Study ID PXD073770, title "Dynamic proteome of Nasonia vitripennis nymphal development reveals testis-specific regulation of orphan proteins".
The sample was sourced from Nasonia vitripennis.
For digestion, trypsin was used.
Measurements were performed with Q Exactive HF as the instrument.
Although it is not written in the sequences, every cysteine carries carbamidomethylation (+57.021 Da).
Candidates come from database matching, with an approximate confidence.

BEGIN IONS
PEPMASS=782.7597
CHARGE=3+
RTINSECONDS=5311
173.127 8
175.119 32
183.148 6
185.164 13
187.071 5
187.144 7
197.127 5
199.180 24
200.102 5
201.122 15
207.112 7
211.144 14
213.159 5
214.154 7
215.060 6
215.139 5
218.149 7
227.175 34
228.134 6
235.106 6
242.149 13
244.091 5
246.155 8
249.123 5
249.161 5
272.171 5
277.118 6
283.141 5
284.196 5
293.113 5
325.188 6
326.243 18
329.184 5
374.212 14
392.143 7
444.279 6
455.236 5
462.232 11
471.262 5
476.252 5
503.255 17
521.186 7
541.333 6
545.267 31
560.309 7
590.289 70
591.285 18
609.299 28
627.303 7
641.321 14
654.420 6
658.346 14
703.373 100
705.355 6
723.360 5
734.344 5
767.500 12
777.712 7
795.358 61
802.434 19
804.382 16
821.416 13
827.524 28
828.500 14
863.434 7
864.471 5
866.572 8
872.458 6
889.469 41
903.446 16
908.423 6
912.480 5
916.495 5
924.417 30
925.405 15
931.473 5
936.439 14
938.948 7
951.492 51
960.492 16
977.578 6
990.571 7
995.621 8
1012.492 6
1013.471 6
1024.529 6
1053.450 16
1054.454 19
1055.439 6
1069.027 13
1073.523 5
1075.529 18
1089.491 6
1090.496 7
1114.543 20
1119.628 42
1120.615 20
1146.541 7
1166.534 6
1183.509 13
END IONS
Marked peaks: y1+ +R 175.12; y3+ +AQ 374.21; y4+ +E 503.26; y5+ +S 590.29; y6+ +I 703.37; y7+ +V 802.43; y8+ +S 889.47; y9+ +A 960.49; y10+ +D 1075.53; b2+ +LL 227.18; b3+ +V 326.24; b6+ +LSQ 654.42; b7+ +L 767.50; b8+ +V 866.57; b9+ +E 995.62; y8-NH3+ 872.46; a2+ 199.18; int LSQ 329.18; int FED 392.14; int EFED 521.19
Leading candidate: LLVLSQLVEFEDASVISEAQR [99%]
Mods: none; Formula: C104H172N26O35; Calculated mass: 2345.2478 Da; Mass error: +4.0 ppm; Explained intensity: 34%; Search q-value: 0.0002; Stretches of unproven order: L4-Q6, F10-E11, A19-Q20